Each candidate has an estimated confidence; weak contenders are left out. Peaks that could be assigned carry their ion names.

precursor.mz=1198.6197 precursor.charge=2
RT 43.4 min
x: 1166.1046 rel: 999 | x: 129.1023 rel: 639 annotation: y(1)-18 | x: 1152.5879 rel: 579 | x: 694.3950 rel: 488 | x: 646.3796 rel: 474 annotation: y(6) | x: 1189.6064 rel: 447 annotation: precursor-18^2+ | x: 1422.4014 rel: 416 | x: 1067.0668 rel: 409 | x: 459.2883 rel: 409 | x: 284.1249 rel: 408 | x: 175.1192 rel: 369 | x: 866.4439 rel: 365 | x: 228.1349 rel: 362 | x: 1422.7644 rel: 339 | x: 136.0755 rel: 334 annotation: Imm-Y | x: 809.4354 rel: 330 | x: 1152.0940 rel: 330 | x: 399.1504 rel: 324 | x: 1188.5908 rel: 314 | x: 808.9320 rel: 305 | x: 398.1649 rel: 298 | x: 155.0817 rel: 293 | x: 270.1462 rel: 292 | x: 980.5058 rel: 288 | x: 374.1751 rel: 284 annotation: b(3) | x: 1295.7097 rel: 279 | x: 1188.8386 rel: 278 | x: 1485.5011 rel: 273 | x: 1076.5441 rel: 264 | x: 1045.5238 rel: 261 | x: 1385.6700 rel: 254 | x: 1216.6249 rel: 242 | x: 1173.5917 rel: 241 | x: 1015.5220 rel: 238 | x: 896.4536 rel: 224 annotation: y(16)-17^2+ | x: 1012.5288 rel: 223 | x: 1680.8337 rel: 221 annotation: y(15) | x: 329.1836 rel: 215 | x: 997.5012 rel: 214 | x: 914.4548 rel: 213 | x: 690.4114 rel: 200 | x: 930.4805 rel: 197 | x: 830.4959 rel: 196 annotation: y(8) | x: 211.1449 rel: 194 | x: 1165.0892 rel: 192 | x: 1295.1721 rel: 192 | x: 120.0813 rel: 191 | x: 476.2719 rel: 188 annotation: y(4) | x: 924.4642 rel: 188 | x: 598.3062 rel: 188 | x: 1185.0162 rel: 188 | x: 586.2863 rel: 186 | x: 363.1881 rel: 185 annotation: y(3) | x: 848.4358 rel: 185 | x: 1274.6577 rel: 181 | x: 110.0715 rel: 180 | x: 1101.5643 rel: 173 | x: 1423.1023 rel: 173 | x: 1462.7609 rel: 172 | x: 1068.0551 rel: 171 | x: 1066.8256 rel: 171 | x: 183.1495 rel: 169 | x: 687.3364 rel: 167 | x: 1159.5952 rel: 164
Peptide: MLELTKSNEDYLEAIGLLSEK
Posterior probability: 90%
Competing matches: none
Mods: none
Molecular formula: C105H174N24O37S
Calculated mass: 2395.2192 Da
Precursor mass error: +2.3 ppm
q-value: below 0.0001
From protein: Transcriptional regulator MntR (Amuc_0246, B2UME0)
Species: Akkermansia muciniphila

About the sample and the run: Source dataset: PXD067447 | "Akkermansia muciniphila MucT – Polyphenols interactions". This sample is of Akkermansia muciniphila ATCC BAA-835 origin. Sample conditions: strain: MucT (ATCC BAA-835); material: cells; medium: basal medium; treatment: vehicle control; time: 21 h. The protease used was trypsin. Instrument: Orbitrap Exploris 480; fragmentation: HCD.